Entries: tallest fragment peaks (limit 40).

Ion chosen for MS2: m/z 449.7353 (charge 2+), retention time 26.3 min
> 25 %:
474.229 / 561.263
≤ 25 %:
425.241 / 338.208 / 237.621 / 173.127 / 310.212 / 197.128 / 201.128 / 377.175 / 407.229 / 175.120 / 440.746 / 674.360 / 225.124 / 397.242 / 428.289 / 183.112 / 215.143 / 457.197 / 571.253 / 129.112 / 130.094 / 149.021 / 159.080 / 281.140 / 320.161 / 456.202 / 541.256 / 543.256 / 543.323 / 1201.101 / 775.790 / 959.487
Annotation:
| m/z | ion |
|---|---|
| 175.120 | y1 |
| 377.175 | y3 |
| 474.229 | y4 |
| 237.621 | y4++ |
| 561.263 | y5 |
| 281.140 | y5++ |
| 674.360 | y6 |
| 225.124 | b2 |
| 338.208 | b3 |
| 425.241 | b4 |
| 457.197 | y4-NH3 |
| 543.256 | y5-H2O |
| 407.229 | b4-H2O |
| 197.128 | a2 |
| 310.212 | a3 |
Possible sequences:
- [Gln->pyro-Glu]-QLLSPSDR, 99%
Modifications: cyclisation to pyroglutamate on the N-terminus
Theoretical neutral mass: 897.4556 Da
Precursor error: +0.5 ppm
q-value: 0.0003
Source protein: Aminopeptidase (LOC101506534, A0A1S2Y9D8)
Residues: 561-568
Taxon: Cicer arietinum

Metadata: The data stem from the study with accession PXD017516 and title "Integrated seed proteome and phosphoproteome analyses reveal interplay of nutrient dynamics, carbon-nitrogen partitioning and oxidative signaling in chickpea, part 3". The sample was taken from Cicer arietinum. Proteins were subjected to digestion with trypsin. The measurements were made on TripleTOF 6600.